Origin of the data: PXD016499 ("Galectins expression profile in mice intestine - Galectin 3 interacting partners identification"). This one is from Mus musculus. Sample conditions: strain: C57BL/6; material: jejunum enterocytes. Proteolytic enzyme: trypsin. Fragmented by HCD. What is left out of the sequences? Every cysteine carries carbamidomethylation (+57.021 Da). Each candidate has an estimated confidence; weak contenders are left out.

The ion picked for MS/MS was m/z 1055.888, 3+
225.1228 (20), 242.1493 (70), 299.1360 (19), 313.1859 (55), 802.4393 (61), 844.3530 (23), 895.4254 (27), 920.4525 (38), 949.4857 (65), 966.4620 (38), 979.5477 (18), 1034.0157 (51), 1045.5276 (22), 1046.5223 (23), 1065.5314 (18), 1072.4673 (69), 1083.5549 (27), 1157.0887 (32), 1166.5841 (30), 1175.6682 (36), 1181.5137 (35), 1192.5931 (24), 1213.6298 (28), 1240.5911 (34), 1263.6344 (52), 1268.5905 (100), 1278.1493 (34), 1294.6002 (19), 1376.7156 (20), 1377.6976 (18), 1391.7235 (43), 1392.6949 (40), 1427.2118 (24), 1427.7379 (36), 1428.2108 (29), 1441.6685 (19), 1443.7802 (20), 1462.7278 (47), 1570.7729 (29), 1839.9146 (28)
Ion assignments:
y8 802.4393
y10 1045.5276
y11 1192.5931
y12 1263.6344
y13 1376.7156
y15 1570.7729
y18 1839.9146
y18^2 920.4525
y21^2 1034.0157
y22^2 1083.5549
y23^2 1157.0887
y24^2 1213.6298
y25^2 1278.1493
y28^2 1391.7235
y29^2 1427.2118
y30^2 1462.7278
b2 242.1493
b3 313.1859
b2-17 225.1228
y10 M+1 1046.5223
Peptide: IQAAGGIELFVGGIGPDGHIAFNEPGSSLVSR, 90%
Mods: none; Chemical formula: C141H221N39O44; Protein's organism: Mus musculus; Observed mass: 3164.642 Da; Order not fixed by the main ion series: I1-Q2, G5-I7, G12-I14, G15-D17, G18-H19, N23-E24, P25-R32